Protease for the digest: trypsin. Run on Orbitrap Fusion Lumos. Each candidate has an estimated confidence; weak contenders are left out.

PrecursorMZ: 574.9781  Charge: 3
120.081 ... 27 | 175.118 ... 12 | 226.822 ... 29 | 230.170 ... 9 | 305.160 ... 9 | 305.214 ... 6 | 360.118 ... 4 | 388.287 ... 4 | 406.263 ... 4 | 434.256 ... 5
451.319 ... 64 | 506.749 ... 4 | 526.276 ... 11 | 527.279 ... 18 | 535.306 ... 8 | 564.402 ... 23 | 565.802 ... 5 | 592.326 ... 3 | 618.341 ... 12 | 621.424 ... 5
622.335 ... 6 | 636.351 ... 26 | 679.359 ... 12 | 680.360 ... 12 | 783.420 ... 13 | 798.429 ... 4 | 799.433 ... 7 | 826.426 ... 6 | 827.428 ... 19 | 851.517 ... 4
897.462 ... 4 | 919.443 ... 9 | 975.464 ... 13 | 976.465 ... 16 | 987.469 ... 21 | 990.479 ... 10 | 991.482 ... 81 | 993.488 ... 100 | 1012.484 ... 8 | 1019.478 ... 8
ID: [TMTpro]-Q[Deamidated]TTFNDM[Oxidation]IK[TMTpro] 99%
Explained intensity: 31% | Neutral mass: 1721.912 Da
Peak labels:
120.081 ... 27 = F immonium | 175.118 ... 12 = unassigned | 226.822 ... 29 = unassigned | 230.170 ... 9 = unassigned | 305.160 ... 9 = unassigned | 305.214 ... 6 = whole tag | 360.118 ... 4 = unassigned | 388.287 ... 4 = unassigned | 406.263 ... 4 = a1 | 434.256 ... 5 = b1
451.319 ... 64 = y1 | 506.749 ... 4 = unassigned | 526.276 ... 11 = unassigned | 527.279 ... 18 = unassigned | 535.306 ... 8 = b2 | 564.402 ... 23 = y2 | 565.802 ... 5 = unassigned | 592.326 ... 3 = unassigned | 618.341 ... 12 = b3-H2O | 621.424 ... 5 = unassigned
622.335 ... 6 = unassigned | 636.351 ... 26 = b3 | 679.359 ... 12 = unassigned | 680.360 ... 12 = unassigned | 783.420 ... 13 = b4 | 798.429 ... 4 = unassigned | 799.433 ... 7 = unassigned | 826.426 ... 6 = unassigned | 827.428 ... 19 = unassigned | 851.517 ... 4 = unassigned
897.462 ... 4 = b5 | 919.443 ... 9 = unassigned | 975.464 ... 13 = unassigned | 976.465 ... 16 = unassigned | 987.469 ... 21 = unassigned | 990.479 ... 10 = unassigned | 991.482 ... 81 = unassigned | 993.488 ... 100 = unassigned | 1012.484 ... 8 = b6 | 1019.478 ... 8 = unassigned